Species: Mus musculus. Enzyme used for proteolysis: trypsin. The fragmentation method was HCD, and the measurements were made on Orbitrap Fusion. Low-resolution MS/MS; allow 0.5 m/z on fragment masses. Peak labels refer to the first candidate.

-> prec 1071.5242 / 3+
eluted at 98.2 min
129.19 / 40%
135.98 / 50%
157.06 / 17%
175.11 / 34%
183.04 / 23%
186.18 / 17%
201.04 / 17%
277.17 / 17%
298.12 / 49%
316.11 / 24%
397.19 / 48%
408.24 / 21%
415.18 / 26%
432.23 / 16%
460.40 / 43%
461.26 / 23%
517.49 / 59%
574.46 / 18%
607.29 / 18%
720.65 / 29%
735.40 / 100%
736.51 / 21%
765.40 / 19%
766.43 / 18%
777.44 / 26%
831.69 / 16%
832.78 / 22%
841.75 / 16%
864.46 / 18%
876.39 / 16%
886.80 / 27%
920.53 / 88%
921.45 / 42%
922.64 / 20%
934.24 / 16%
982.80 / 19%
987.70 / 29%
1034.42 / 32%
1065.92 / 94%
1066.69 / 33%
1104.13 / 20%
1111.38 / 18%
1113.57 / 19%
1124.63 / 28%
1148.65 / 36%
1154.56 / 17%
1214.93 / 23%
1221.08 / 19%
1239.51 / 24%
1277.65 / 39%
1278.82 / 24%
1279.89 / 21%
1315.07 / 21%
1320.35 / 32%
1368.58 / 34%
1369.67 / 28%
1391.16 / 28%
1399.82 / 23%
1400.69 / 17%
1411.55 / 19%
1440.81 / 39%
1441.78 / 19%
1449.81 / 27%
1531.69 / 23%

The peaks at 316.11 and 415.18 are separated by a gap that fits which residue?
A gap of 99.07 fits valine (V), residue mass 99.07.

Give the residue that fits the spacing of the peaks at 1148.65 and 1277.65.
Gap 129.00: glutamate (E), residue mass 129.04.

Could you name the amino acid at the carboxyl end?
Arginine [R].

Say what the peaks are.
{"Imm-Y": 135.98, "y1-H2O": 157.06, "y1": 175.11, "b3-H2O": 298.12, "b3": 316.11, "b4-H2O": 397.19, "b4": 415.18, "y8²⁺": 432.23, "y4": 460.40, "y10²⁺": 517.49, "y5": 607.29, "y7": 735.40, "y7 13C": 736.51, "y14²⁺": 777.44, "y15²⁺": 841.75, "b8": 876.39, "b15²⁺": 886.80, "y9": 920.53, "y9 13C": 921.45, "y17²⁺": 987.70, "precursor-H2O³⁺": 1065.92, "b10": 1124.63, "y11": 1148.65, "b11 or b21²⁺": 1239.51, "y12": 1277.65, "y12 13C": 1278.82, "b12": 1368.58, "b12 13C": 1369.67, "y24-NH3²⁺ or y24-H2O²⁺": 1391.16, "y24²⁺": 1399.82, "y13": 1440.81, "y13 13C": 1441.78, "b13": 1531.69}

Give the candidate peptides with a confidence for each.
[Acetyl]-ATTVTCTRFTDEYQLYEDIGKGAFSVVR, very high, 99%

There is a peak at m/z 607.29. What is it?
Assignment for m/z 607.29: y5, i.e. the last 5 residues (FSVVR), charge 1+.